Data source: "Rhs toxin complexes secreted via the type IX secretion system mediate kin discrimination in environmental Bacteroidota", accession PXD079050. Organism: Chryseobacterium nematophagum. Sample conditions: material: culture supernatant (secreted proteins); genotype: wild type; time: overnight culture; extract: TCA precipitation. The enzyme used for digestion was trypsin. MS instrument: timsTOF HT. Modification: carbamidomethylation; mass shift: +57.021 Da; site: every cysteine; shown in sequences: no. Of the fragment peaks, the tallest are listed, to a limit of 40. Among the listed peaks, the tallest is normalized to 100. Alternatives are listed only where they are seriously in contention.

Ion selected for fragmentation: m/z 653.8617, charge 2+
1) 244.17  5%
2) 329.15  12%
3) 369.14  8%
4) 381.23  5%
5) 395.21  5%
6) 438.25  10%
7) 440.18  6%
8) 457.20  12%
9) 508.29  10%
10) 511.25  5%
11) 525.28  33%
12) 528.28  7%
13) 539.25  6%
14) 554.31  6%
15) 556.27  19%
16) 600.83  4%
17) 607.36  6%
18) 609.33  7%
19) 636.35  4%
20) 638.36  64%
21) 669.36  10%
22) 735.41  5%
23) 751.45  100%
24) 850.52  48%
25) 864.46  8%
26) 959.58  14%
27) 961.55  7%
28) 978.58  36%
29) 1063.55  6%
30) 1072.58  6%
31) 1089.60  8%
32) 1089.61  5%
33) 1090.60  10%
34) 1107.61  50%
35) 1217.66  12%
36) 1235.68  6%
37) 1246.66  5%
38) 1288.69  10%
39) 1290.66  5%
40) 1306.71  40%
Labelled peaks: 244.17 is y2 +PK, 381.23 is y3 +H, 438.25 is y4 +G, 525.28 is y5 +S, 638.36 is y6 +L, 751.45 is y7 +I, 850.52 is y8 +V, 978.58 is y9 +Q, 1107.61 is y10 +E, 554.31 is y10++, 1235.68 is y11 +Q, 329.15 is b3 +AQE, 457.20 is b4 +Q, 556.27 is b5 +V, 669.36 is b6 +I, 1063.55 is b10, 961.55 is y9-NH3, 1089.60 is y10-H2O, 1090.60 is y10-NH3, 1217.66 is y11-H2O, 609.33 is y11-H2O++, 440.18 is b4-NH3, 539.25 is b5-NH3, 528.28 is a5, 1306.71 is prec, 395.21 is internal LSGH
Putative peptide: AQEQVILSGHPK (confidence 0.99)
PTMs: none | Elemental formula: C57H95N17O18 | Error: +3.6 ppm | Share of listed intensity explained: 85% | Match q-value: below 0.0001 | From protein: DUF1573 domain-containing protein (D1632_17555, A0A3M7L889) | Order not fixed by the main ion series: P11-K12